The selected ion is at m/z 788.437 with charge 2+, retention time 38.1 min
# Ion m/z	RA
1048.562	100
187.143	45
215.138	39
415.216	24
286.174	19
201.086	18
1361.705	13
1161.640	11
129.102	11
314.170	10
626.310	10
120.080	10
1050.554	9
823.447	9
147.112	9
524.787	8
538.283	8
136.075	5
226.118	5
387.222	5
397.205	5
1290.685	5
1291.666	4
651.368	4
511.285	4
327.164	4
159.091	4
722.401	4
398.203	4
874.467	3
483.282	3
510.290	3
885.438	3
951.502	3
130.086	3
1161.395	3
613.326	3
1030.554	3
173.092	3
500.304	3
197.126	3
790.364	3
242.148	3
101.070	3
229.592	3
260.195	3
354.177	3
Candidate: TLAELPQTALDYIK
Est. probability: 0.99
Calculated monoisotopic mass: 1574.8556 Da | Bond coverage: 11 of 13 | Protein's organism: Vibrio cholerae | Observed mass: 1574.859 Da | Stretches of unproven order: T1-L2, D11-Y12
Peak labels: 147.112 [y1] | 260.195 [y2] | 538.283 [y4] | 651.368 [y5] | 722.401 [y6] | 823.447 [y7] | 951.502 [y8] | 1048.562 [y9] | 524.787 [y9++] | 1161.640 [y10] | 1290.685 [y11] | 1361.705 [y12] | 215.138 [b2] | 286.174 [b3] | 415.216 [b4] | 129.102 [y1-H2O] | 130.086 [y1-NH3] | 1030.554 [y9-H2O] | 197.126 [b2-H2O] | 397.205 [b4-H2O] | 510.290 [b5-H2O] | 187.143 [a2] | 387.222 [a4] | 173.092 [TA internal] | 201.086 [AE internal] | 226.118 [PQ internal] | 314.170 [LAE internal] | 327.164 [PQT internal] | 398.203 [PQTA internal] | 511.285 [PQTAL internal] | 626.310 [PQTALD internal] | 101.070 [immonium Q] | 136.075 [immonium Y]

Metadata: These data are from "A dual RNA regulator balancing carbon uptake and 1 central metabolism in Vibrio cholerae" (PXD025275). The sample derives from Vibrio cholerae O1 biovar El Tor str. N16961. Sample details: material: cell lysate immunoprecipitate; genotype: wild type with empty vector control; treatment: anti-FLAG pull-down; medium: LB; time: mid-log phase. Enzymatic digestion was performed using trypsin. How were the spectra acquired? On Q Exactive Plus, using HCD.